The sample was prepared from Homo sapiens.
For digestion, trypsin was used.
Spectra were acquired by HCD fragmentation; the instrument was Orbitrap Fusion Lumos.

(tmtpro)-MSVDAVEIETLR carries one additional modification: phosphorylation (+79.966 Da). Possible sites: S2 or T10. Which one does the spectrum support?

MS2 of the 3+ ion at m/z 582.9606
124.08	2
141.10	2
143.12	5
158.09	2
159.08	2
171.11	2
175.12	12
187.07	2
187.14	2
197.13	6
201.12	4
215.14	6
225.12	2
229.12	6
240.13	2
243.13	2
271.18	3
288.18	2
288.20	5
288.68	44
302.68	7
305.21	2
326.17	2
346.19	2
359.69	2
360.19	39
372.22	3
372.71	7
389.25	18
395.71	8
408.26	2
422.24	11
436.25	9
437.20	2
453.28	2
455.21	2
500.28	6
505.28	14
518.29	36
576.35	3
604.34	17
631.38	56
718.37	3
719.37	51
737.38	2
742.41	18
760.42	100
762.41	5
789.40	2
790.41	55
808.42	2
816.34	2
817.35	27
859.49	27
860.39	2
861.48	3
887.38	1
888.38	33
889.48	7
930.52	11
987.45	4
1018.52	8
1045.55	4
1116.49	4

(tmtpro)-MS(ph)VDAVEIETLR, modified at S2. The observation of y4 at 518.29, y5 at 631.38 and y6 at 760.42 is consistent with S2 and inconsistent with T10.

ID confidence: 0.99
Assigned peaks: 143.12 is AV-CO internal; 158.09 is y1-NH3; 159.08 is DA-CO internal; 171.11 is AV internal; 175.12 is y1; 187.07 is DA internal; 187.14 is TL-CO internal; 197.13 is TL-H2O internal; 201.12 is VE-CO internal; 215.14 is TL internal; 225.12 is EI-H2O internal; 229.12 is VE internal; 243.13 is EI internal; 271.18 is y2-NH3; 288.20 is y2; 305.21 is cleaved tag; 372.22 is y3-NH3; 389.25 is y3; 408.26 is a1; 436.25 is b1; 500.28 is y4-H2O; 505.28 is b2-H3PO4; 518.29 is y4; 604.34 is b3-H3PO4; 631.38 is y5; 719.37 is b4-H3PO4; 742.41 is y6-H2O; 760.42 is y6; 790.41 is b5-H3PO4; 817.35 is b4; 859.49 is y7; 860.39 is a5; 888.38 is b5; 889.48 is b6-H3PO4; 930.52 is y8; 987.45 is b6; 1018.52 is b7-H3PO4; 1045.55 is y9; 1116.49 is b7